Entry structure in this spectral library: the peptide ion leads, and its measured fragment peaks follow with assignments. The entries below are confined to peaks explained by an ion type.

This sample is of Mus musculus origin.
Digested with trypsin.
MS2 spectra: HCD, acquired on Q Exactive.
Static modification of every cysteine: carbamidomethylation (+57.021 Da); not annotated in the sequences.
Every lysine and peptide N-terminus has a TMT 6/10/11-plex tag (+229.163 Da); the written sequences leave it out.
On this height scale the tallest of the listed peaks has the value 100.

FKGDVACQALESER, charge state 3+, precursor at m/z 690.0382
- pic 101.072 intensité 4 "imm Q"
- pic 102.056 intensité 4 "imm E"
- pic 112.088 intensité 4 "imm R-NH3"
- pic 120.081 intensité 4 "imm F"
- pic 133.043 intensité 4 "imm C(cam)"
- pic 158.093 intensité 7 "y1-NH3"
- pic 175.119 intensité 40 "y1"
- pic 217.082 intensité 5 "internal-ES"
- pic 230.171 intensité 58 "tag ion"
- pic 243.134 intensité 2 "internal-LE"
- pic 289.097 intensité 2 "internal-CQ"
- pic 349.245 intensité 4 "a1"
- pic 360.135 intensité 7 "internal-ACQ"
- pic 367.752 intensité 4 "b2++"
- pic 374.167 intensité 2 "y3-NH3"
- pic 377.238 intensité 7 "b1"
- pic 391.194 intensité 14 "y3"
- pic 396.264 intensité 2 "b3++"
- pic 453.777 intensité 100 "b4++"
- pic 502.228 intensité 2 "y4-H2O"
- pic 503.310 intensité 16 "b5++"
- pic 520.237 intensité 6 "y4"
- pic 530.315 intensité 5 "b6-NH3++"
- pic 538.831 intensité 12 "b6++"
- pic 618.845 intensité 6 "b7++"
- pic 619.349 intensité 9 "b7++ M+1"
- pic 633.322 intensité 6 "y5"
- pic 682.874 intensité 21 "b8++"
- pic 684.366 intensité 7 "precursor-NH3+++"
- pic 718.393 intensité 12 "b9++"
- pic 815.393 intensité 2 "y7-NH3"
- pic 832.416 intensité 5 "y7"
- pic 846.432 intensité 2 "y13++"
- pic 906.549 intensité 5 "b4"
- pic 992.449 intensité 4 "y8"
- pic 1063.479 intensité 4 "y9"
- pic 1162.555 intensité 13 "y10"
Confidence: 99%

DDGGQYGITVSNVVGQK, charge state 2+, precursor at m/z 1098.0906
- pic 101.071 intensité 1 "imm Q"
- pic 136.076 intensité 4 "imm Y"
- pic 173.129 intensité 3 "internal-TV-CO"
- pic 201.124 intensité 1 "internal-TV"
- pic 202.082 intensité 6 "internal-SN"
- pic 230.170 intensité 100 "tag ion"
- pic 254.150 intensité 4 "internal-GIT-H2O"
- pic 272.161 intensité 1 "internal-GIT"
- pic 301.150 intensité 4 "internal-VSN"
- pic 345.197 intensité 39 "b1"
- pic 359.249 intensité 3 "y1-NH3"
- pic 376.276 intensité 58 "y1"
- pic 442.213 intensité 1 "b2-H2O"
- pic 460.224 intensité 85 "b2"
- pic 486.324 intensité 4 "y2-H2O"
- pic 487.306 intensité 6 "y2-NH3"
- pic 504.334 intensité 17 "y2"
- pic 517.246 intensité 12 "b3"
- pic 544.330 intensité 4 "y3-NH3"
- pic 546.273 intensité 5 "a4"
- pic 556.256 intensité 1 "b4-H2O"
- pic 561.356 intensité 92 "y3"
- pic 574.266 intensité 17 "b4"
- pic 643.400 intensité 1 "y4-NH3"
- pic 660.424 intensité 41 "y4"
- pic 674.330 intensité 24 "a5"
- pic 684.312 intensité 3 "b5-H2O"
- pic 702.326 intensité 48 "b5"
- pic 759.493 intensité 9 "y5"
- pic 837.395 intensité 12 "a6"
- pic 847.376 intensité 1 "b6-H2O"
- pic 856.508 intensité 3 "y6-NH3"
- pic 865.389 intensité 20 "b6"
- pic 873.536 intensité 11 "y6"
- pic 894.415 intensité 2 "a7"
- pic 905.385 intensité 1 "b7-NH3"
- pic 922.411 intensité 40 "b7"
- pic 943.543 intensité 4 "y7-NH3"
- pic 960.568 intensité 23 "y7"
- pic 1007.499 intensité 11 "a8"
- pic 1035.495 intensité 17 "b8"
- pic 1059.634 intensité 7 "y8"
- pic 1089.580 intensité 5 "precursor-NH3++"
- pic 1118.538 intensité 7 "b9-H2O"
- pic 1136.546 intensité 7 "b9"
- pic 1160.684 intensité 9 "y9"
- pic 1161.691 intensité 10 "y9 M+1"
- pic 1207.613 intensité 1 "a10"
- pic 1217.597 intensité 4 "b10-H2O"
- pic 1218.600 intensité 4 "b10-H2O M+1"
- pic 1235.605 intensité 5 "b10"
- pic 1322.637 intensité 3 "b11"
- pic 1330.782 intensité 7 "y11"
- pic 1419.656 intensité 3 "b12-NH3"
- pic 1436.690 intensité 6 "b12"
- pic 1493.861 intensité 2 "y12"
- pic 1494.852 intensité 4 "y12 M+1"
- pic 1535.741 intensité 2 "b13"
- pic 1536.747 intensité 4 "b13 M+1"
- pic 1735.964 intensité 1 "y15"
Confidence: 99%

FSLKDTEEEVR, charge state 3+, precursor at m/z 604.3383
- pic 102.056 intensité 5 "imm E"
- pic 112.087 intensité 6 "imm R-NH3"
- pic 157.108 intensité 3 "y1-H2O"
- pic 158.093 intensité 17 "y1-NH3"
- pic 175.119 intensité 63 "y1"
- pic 230.171 intensité 100 "tag ion"
- pic 256.177 intensité 2 "y2-H2O"
- pic 257.161 intensité 12 "y2-NH3"
- pic 274.188 intensité 90 "y2"
- pic 403.230 intensité 3 "y3"
- pic 436.276 intensité 4 "a2"
- pic 464.272 intensité 21 "b2"
- pic 467.811 intensité 9 "b4++"
- pic 525.324 intensité 35 "b5++"
- pic 575.846 intensité 4 "b6++"
- pic 577.357 intensité 9 "b3"
- pic 617.824 intensité 2 "y8++"
- pic 704.891 intensité 14 "b8++"
- pic 762.364 intensité 17 "y6"
- pic 769.413 intensité 18 "b9++"
- pic 877.392 intensité 4 "y7"
Confidence: 99%

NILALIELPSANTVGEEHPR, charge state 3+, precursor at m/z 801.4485
- pic 102.056 intensité 5 "imm E"
- pic 110.072 intensité 5 "imm H"
- pic 157.098 intensité 6 "internal-VG"
- pic 157.134 intensité 2 "internal-LA-CO"
- pic 158.093 intensité 2 "y1-NH3"
- pic 167.082 intensité 13 "internal-PS-H2O"
- pic 175.119 intensité 11 "y1"
- pic 185.092 intensité 5 "internal-PS"
- pic 185.129 intensité 1 "internal-LA"
- pic 198.088 intensité 2 "internal-NT-H2O"
- pic 199.181 intensité 6 "internal-IL-CO"
- pic 215.140 intensité 4 "internal-IE-CO"
- pic 216.099 intensité 2 "internal-NT"
- pic 227.176 intensité 5 "internal-IL"
- pic 230.171 intensité 11 "tag ion"
- pic 235.120 intensité 2 "internal-HP"
- pic 238.119 intensité 8 "internal-PSA-H2O"
- pic 243.134 intensité 10 "internal-IE"
- pic 254.162 intensité 1 "y2-H2O"
- pic 255.146 intensité 3 "y2-NH3"
- pic 256.129 intensité 3 "internal-PSA"
- pic 267.110 intensité 1 "internal-EH"
- pic 272.172 intensité 16 "y2"
- pic 344.214 intensité 15 "b1"
- pic 356.217 intensité 1 "internal-LIE"
- pic 370.173 intensité 5 "internal-PSAN"
- pic 409.231 intensité 17 "y3"
- pic 429.303 intensité 8 "a2"
- pic 453.175 intensité 3 "internal-GEEH"
- pic 457.298 intensité 25 "b2"
- pic 520.263 intensité 1 "y4-H2O"
- pic 538.275 intensité 9 "y4"
- pic 542.387 intensité 2 "a3"
- pic 570.382 intensité 33 "b3"
- pic 613.425 intensité 2 "a4"
- pic 638.802 intensité 1 "y12-NH3++"
- pic 641.419 intensité 100 "b4"
- pic 667.317 intensité 3 "y5"
- pic 724.339 intensité 22 "y6"
- pic 726.506 intensité 4 "a5"
- pic 754.504 intensité 76 "b5"
- pic 823.407 intensité 9 "y7"
- pic 867.588 intensité 13 "b6"
- pic 924.456 intensité 6 "y8"
- pic 996.631 intensité 19 "b7"
- pic 1021.479 intensité 2 "y9-NH3"
- pic 1038.497 intensité 6 "y9"
- pic 1109.536 intensité 3 "y10"
- pic 1196.567 intensité 4 "y11"
- pic 1276.604 intensité 3 "y12-NH3"
- pic 1293.623 intensité 10 "y12"
- pic 1294.623 intensité 11 "y12 M+1"
Confidence: 99%